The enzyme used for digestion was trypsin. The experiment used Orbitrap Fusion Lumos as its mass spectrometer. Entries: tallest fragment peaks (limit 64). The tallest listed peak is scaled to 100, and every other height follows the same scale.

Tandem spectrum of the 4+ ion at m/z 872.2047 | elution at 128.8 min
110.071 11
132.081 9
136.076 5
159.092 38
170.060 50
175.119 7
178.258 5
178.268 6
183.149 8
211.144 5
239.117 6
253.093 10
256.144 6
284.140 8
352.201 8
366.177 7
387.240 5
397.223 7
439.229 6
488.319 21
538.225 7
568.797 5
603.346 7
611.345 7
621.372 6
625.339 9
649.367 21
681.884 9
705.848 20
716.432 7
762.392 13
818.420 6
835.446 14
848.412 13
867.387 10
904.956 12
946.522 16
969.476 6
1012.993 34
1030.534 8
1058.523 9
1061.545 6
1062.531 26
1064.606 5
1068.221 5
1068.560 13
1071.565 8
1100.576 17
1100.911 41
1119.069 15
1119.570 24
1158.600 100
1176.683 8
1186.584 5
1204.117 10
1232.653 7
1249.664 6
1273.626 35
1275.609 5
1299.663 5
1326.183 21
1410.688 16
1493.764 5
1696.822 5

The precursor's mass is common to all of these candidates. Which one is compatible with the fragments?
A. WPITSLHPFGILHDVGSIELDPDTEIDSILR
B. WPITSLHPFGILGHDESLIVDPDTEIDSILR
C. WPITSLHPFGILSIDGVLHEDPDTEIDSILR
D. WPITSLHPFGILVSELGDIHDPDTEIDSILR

Candidate D.

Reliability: near certain, 99%
What each peak is: y1+ at 175.119, y4+ at 488.319, y5+ at 603.346, y6+ at 716.432, y8+ at 946.522, y9+ at 1061.545, y10+ at 1158.600, y11+ at 1273.626, y12+ at 1410.688, y12++ at 705.848, y13++ at 762.392, y15++ at 848.412, y16++ at 904.956, y17++ at 969.476, y18++ at 1012.993, y19++ at 1062.531, y20++ at 1119.069, y22++ at 1204.117, y24++ at 1326.183, y28+++ at 1030.534, y29+++ at 1068.221, y30+++ at 1100.576, b2+ at 284.140, b3+ at 397.223, b7+ at 835.446, b10++ at 568.797, b11+ at 1249.664, b11++ at 625.339, b12++ at 681.884, a2+ at 256.144, int. PI-CO at 183.149, int. PI at 211.144, int. HD at 253.093, int. DIH at 366.177, int. TSLH at 439.229, int. PITSLH at 649.367, H immonium at 110.071, W immonium at 159.092, y29+++ 13C at 1068.560, y30+++ 13C at 1100.911, y20++ 13C at 1119.570